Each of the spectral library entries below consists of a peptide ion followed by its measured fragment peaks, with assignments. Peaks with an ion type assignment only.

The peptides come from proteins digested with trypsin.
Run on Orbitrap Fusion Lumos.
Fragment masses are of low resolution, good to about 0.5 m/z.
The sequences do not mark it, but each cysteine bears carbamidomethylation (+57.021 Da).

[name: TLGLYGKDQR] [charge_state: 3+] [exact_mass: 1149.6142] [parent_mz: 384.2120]
136.15, int 42 [imm. Y]
158.04, int 8 [y1-NH3]
175.09, int 9 [y1]
187.12, int 100 [a2]
285.28, int 16 [y2-H2O]
303.30, int 94 [y2 or b6 2+]
468.62, int 9 [y8 2+]
603.40, int 35 [y5]
766.26, int 55 [y6]
767.15, int 6 [y6 isotope]
Conf.: very strong

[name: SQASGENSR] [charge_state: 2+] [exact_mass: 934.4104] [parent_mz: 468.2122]
158.12, int 8 [y1-NH3]
175.10, int 5 [y1]
188.05, int 3 [a2]
199.14, int 5 [b2-NH3]
216.14, int 50 [b2]
270.09, int 6 [b3-NH3]
287.14, int 18 [b3]
376.17, int 9 [y3]
543.19, int 3 [b6-NH3]
560.25, int 3 [b6]
562.25, int 26 [y5]
563.26, int 2 [y5 isotope]
632.25, int 4 [y6-NH3]
649.26, int 50 [y6]
674.40, int 4 [b7]
720.35, int 100 [y7]
721.31, int 4 [y7 isotope]
831.36, int 15 [y8-NH3]
Conf.: very strong

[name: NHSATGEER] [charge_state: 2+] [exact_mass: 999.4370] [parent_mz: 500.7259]
110.04, int 31 [imm. H]
175.15, int 23 [y1]
224.15, int 30 [a2]
235.09, int 51 [b2-NH3]
252.24, int 86 [b2]
304.19, int 29 [y2]
321.08, int 15 [b3-H2O]
339.02, int 18 [b3]
443.67, int 33 [y8 2+]
490.17, int 23 [y4]
492.03, int 36 [prec-H2O 2+]
591.24, int 46 [y5]
645.25, int 12 [y6-NH3]
662.35, int 72 [y6]
749.36, int 100 [y7]
Conf.: very strong

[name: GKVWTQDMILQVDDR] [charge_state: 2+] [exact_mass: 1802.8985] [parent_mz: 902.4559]
159.10, int 30 [imm. W]
168.02, int 4 [b2-H2O]
169.15, int 16 [b2-NH3]
175.11, int 57 [y1]
186.15, int 96 [b2]
257.11, int 21 [a3]
267.15, int 61 [b3-H2O]
285.14, int 55 [b3]
290.18, int 100 [y2]
405.06, int 12 [y3]
471.32, int 12 [b4]
504.13, int 23 [y4]
505.15, int 10 [y4 isotope]
544.41, int 10 [a5]
555.40, int 7 [b5-NH3]
632.28, int 29 [y5]
700.33, int 7 [b6]
745.37, int 50 [y6]
815.35, int 6 [b7]
858.35, int 21 [y7]
989.51, int 3 [y8]
Conf.: very strong